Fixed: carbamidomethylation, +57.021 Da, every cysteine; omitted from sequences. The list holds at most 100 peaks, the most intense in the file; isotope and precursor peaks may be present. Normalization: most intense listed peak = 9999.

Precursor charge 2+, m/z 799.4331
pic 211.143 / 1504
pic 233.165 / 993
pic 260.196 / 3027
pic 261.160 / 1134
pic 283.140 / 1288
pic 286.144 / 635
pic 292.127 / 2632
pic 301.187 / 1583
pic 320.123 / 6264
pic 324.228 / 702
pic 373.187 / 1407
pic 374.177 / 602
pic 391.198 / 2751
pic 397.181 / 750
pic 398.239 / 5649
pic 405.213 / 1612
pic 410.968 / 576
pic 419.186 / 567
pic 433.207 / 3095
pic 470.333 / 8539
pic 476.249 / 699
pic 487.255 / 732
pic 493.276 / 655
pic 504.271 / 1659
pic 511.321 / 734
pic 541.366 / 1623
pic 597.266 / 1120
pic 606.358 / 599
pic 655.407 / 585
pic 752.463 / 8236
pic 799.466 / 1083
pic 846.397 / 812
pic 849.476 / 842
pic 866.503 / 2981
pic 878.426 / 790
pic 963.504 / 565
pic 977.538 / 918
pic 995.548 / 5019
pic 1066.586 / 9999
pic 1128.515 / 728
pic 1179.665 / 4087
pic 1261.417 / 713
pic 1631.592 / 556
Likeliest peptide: VN[+0.9840]GFLAENPNAPIIK - almost certain, 98%
Calculated mass: 1596.8512 Da; Mass error: +0.3 ppm; Bond coverage: 9 of 14; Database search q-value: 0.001; Protein: LL-diaminopimelate aminotransferase (dapL, B1XKF6); Protein positions: 24-38; Order taken from the database: V1-F4, P12-I13, I14-K15
Assignments: 260.196 = y2; 470.333 = y4; 541.366 = y5; 655.407 = y6; 752.463 = y7; 866.503 = y8; 995.548 = y9; 1066.586 = y10; 1179.665 = y11; 419.186 = b4; 846.397 = b8; 1128.515 = b11; 849.476 = y8-17; 977.538 = y9-18; 391.198 = a4; 211.143 = int. PI; 233.165 = int. FL-28; 261.160 = int. FL; 283.140 = int. PNA; 320.123 = int. N[+0.9840]GF; 324.228 = int. PII; 397.181 = int. NPNA; 433.207 = int. N[+0.9840]GFL; 493.276 = int. PNAPI; 606.358 = int. PNAPII

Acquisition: The study covers Synechococcus sp. and Picosynechococcus sp. PCC 7002. Sample conditions: strain: PCC 7002; material: cells; medium: A+ medium, 37 °C, continuous light; treatment: biotin-phenol 2.5 mM 30 min then H2O2 10 mM 1 min (APEX2 labelling); extract: streptavidin enrichment of biotinylated proteins, on-bead trypsin digest. Peptides were generated by digestion with trypsin. Tandem mass spectra were obtained on Q Exactive HF-X. Note that fragments of known charge are reported as if singly charged.